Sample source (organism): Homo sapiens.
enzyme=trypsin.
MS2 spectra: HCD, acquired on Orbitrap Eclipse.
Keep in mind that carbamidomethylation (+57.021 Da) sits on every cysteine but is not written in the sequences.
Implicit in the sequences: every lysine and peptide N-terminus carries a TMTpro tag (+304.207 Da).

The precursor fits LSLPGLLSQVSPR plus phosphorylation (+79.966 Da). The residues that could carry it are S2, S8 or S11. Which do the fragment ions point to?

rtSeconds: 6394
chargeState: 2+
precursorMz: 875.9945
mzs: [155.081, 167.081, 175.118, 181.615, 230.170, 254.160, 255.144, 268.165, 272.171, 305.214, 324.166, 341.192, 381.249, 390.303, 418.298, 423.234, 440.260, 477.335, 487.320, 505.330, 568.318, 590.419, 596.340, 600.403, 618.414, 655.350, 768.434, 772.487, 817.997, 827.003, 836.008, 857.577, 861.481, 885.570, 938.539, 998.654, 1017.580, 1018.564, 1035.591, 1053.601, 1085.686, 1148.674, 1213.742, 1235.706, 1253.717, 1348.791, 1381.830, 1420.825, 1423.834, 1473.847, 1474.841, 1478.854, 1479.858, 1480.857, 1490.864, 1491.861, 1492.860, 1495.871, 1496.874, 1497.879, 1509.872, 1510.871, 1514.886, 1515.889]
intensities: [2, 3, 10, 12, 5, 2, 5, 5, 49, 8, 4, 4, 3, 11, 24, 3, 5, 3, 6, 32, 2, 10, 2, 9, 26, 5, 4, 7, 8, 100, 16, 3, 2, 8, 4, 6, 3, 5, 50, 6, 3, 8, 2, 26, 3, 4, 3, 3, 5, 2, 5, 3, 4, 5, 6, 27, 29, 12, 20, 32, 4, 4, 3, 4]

The site that agrees with b8 at 1085.686 and b9 at 1213.742 is S11 and not S8. b2 at 505.330, b3 at 618.414 and b6 at 885.570 will fit S11 but will not fit S2. site: S11 | peptide: LSLPGLLSQVS(ph)PR.

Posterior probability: 99%
Peaks accounted for: internal PG (155.081), y1 (175.118), y2-H2O (254.160), y2-NH3 (255.144), internal LPG (268.165), y2 (272.171), cleaved tag (305.214), y3-H3PO4 (341.192), internal LPGL (381.249), a1 (390.303), b1 (418.298), y4-H3PO4 (440.260), a2 (477.335), b2-H2O (487.320), b2 (505.330), y5-H3PO4 (568.318), a3 (590.419), internal PGLLSQ (596.340), b3-H2O (600.403), b3 (618.414), y6-H3PO4 (655.350), y7-H3PO4 (768.434), b5 (772.487), p-H3PO4 2+ (827.003), a6 (857.577), b6 (885.570), y9-H3PO4 (938.539), b7 (998.654), y10-H3PO4 (1035.591), b8 (1085.686), y11-H3PO4 (1148.674), b9 (1213.742), y12-H3PO4 (1235.706), b11-H3PO4 (1381.830)